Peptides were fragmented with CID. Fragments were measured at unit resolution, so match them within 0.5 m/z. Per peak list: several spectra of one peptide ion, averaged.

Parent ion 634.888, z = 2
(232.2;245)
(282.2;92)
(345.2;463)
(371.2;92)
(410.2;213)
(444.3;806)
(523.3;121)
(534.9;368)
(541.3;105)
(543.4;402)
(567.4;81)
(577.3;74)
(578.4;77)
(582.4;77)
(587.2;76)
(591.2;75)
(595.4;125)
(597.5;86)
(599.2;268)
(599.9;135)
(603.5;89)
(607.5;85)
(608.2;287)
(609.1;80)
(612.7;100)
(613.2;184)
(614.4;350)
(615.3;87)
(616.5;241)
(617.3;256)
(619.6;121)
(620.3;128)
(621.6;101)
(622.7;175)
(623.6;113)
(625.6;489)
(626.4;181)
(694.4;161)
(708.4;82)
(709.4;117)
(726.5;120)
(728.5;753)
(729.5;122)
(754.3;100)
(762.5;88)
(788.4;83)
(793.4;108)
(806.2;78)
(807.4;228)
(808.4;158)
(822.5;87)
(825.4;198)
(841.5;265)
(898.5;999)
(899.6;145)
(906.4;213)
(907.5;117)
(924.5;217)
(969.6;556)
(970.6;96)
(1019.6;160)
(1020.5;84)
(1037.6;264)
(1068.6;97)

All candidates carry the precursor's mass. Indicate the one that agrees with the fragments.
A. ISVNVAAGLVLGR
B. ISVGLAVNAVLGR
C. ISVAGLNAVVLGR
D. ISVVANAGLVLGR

The peptide is ISVAGLNAVVLGR (C). Tally of matched b and y ions: 11 for A, 13 for B, 18 for C and 11 for D.

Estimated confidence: secure
Fragment matches:
y2 232.2
y3 345.2
y4 444.3
y5 543.4
y6 614.4
y7 728.5
y8 841.5
y9 898.5
y10 969.6
y11 1068.6
y11^2 534.9
y12^2 578.4
b4 371.2
b6 541.3
b8 726.5
b9 825.4
b10 924.5
b11 1037.6
b3-H2O 282.2
b5-H2O 410.2
b6-H2O 523.3
b8-H2O 708.4
b8-NH3 709.4
b9-H2O 807.4
b11-H2O 1019.6
parent-H2O^2 625.6
y6 isotope 615.3
y7 isotope 729.5
y9 isotope 899.6
y10 isotope 970.6
b11-H2O isotope 1020.5